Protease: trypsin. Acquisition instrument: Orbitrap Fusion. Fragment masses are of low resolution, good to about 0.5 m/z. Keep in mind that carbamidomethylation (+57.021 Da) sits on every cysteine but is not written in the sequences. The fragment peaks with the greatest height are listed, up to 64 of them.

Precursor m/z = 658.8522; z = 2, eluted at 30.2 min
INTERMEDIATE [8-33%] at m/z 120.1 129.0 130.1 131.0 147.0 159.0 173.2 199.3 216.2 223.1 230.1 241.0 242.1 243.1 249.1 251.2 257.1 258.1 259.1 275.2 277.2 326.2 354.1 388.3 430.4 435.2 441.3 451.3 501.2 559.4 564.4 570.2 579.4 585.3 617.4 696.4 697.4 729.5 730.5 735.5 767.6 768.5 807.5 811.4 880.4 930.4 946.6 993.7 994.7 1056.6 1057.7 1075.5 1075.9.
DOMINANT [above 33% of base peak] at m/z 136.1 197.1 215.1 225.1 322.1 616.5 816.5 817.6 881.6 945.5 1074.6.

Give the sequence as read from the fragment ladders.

With a charge of 2+, the precursor at m/z 658.8522 amounts to 1315.690 Da as a neutral molecule.

y series, C-terminal residue first, counted from water plus a proton (19.018):
y1 147.0: +128.0 = K/Q
y2 275.2: +128.2 = K/Q
y3 388.3: +113.1 = L/I
y5 616.5: +228.2 = a mass that would fit D + L/I, or E + V, or M + P, or N + N
y6 729.5: +113.0 = L/I
y7 816.5: +87.0 = S
y8 945.5: +129.0 = E
y9 1074.6: +129.1 = E
Step from the final y ion to the whole peptide (MH+): 242.1 = a mass that would fit E + L/I, or K/Q + N

Start at 1.007 (a proton) and follow the b series from the N-terminus:
b2 243.1: +242.1 = a mass that would fit E + L/I, or K/Q + N
b4 501.2: +258.1 = maybe E + E

Sequence with mass gaps: [242.1]EESL[228.2]L(K/Q)(K/Q). Each L may be isoleucine.

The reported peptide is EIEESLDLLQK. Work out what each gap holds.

242.1 = EI (calculated 242.127)
228.2 = DL (calculated 228.111)
The whole peptide comes to 1315.687 Da, against 1315.690 measured.

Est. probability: 99%
Matched peaks:
147.0 → y1
215.1 → a2
225.1 → b2-H2O
243.1 → b2
275.2 → y2
388.3 → y3
501.2 → b4
570.2 → b5-H2O
616.5 → y5
617.4 → y5 iso1
729.5 → y6
730.5 → y6 iso1
816.5 → y7
817.6 → y7 iso1
945.5 → y8
946.6 → y8 iso1
1056.6 → y9-H2O
1057.7 → y9-H2O iso1
1074.6 → y9
1075.5 → y9 iso1